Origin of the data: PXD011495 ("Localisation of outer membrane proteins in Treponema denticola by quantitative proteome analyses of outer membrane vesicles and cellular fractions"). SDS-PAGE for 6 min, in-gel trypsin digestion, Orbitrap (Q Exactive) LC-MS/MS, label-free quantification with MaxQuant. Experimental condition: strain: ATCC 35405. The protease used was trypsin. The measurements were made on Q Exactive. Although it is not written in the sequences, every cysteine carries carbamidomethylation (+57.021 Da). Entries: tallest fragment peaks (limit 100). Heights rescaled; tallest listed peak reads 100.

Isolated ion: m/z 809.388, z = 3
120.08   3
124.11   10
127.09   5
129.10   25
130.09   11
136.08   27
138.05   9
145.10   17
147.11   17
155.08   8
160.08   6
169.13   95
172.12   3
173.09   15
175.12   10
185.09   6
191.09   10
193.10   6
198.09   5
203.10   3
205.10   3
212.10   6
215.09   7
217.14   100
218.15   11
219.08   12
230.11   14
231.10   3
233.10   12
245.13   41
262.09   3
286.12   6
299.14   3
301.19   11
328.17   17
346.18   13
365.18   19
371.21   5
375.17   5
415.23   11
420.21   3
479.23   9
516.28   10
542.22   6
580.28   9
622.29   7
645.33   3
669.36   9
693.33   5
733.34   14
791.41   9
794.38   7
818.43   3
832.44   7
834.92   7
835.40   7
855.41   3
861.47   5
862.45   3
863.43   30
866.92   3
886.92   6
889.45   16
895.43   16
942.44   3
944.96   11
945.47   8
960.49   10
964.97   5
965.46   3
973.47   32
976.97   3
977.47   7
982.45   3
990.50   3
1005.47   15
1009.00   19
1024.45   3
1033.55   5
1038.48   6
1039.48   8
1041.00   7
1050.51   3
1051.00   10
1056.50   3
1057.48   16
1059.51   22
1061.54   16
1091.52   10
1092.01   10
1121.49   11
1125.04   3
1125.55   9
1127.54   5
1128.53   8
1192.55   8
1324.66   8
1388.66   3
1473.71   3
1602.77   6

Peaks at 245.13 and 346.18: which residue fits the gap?
gap=101.05; residue=threonine (T); residue mass=101.05

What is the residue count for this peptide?
Its length is 23 residues.

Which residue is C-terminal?
K, that is, lysine.

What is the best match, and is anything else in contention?
IMTAGYGSTRPVAPSNNETNM(ox)AK (firm)

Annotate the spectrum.
129.10 is y1-H2O, 130.09 is y1-NH3, 136.08 is imm(Y), 147.11 is y1, 212.10 is internal TAG-H2O, 217.14 is a2, 218.15 is y2, 230.11 is internal TAG, 245.13 is b2, 299.14 is internal PSN, 301.19 is y3-CH4SO, 328.17 is b3-H2O, 346.18 is b3, 365.18 is y3, 415.23 is y4-CH4SO, 479.23 is y4, 516.28 is y5-CH4SO, 542.22 is internal PSNNE, 580.28 is y5, 645.33 is y6-CH4SO, 834.92 is y16-CH4SO++, 863.43 is y17-CH4SO++, 866.92 is y16++, 886.92 is y17-NH3++, 895.43 is y17++, 965.46 is b19-H2O++, 973.47 is y19-CH4SO++, 976.97 is y18++, 1005.47 is y19++, 1009.00 is y20-CH4SO++, 1024.45 is y9, 1041.00 is y20++, 1059.51 is y21-CH4SO++, 1091.52 is y21++, 1121.49 is y10, 1128.53 is y11-CH4SO, 1324.66 is y13-CH4SO, 1388.66 is y13